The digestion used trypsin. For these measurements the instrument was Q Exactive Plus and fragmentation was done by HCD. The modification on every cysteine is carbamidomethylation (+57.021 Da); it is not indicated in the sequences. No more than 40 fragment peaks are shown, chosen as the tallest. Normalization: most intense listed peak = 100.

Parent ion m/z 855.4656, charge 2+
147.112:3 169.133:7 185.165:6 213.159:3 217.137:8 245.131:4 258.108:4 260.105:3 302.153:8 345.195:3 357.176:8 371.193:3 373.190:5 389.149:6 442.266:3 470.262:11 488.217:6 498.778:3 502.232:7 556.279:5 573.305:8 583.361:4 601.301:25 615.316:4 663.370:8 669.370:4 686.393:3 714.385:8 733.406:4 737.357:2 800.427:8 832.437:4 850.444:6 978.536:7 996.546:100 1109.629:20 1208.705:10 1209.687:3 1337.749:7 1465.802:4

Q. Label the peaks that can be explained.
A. 147.112 y1 | 663.370 y7 | 800.427 y8 | 996.546 y10 | 498.778 y10 2+ | 1109.629 y11 | 1208.705 y12 | 1337.749 y13 | 669.370 y13 2+ | 1465.802 y15 | 733.406 y15 2+ | 245.131 b2 | 302.153 b3 | 373.190 b4 | 502.232 b5 | 601.301 b6 | 714.385 b7 | 978.536 y10-H2O | 217.137 a2 | 345.195 a4 | 573.305 a6 | 686.393 a7 | 185.165 int(VI-CO) | 213.159 int(VI) | 258.108 int(GAE) | 260.105 int(MGA) | 357.176 int(GAEV) | 389.149 int(MGAE)

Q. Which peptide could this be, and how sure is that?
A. LMGAEVIPVHSGSATLK (very strong, 99%)

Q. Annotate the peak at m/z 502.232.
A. Ion: b5. m/z: 502.232. Corresponds to the first 5 residues (LMGAE), charge 1+.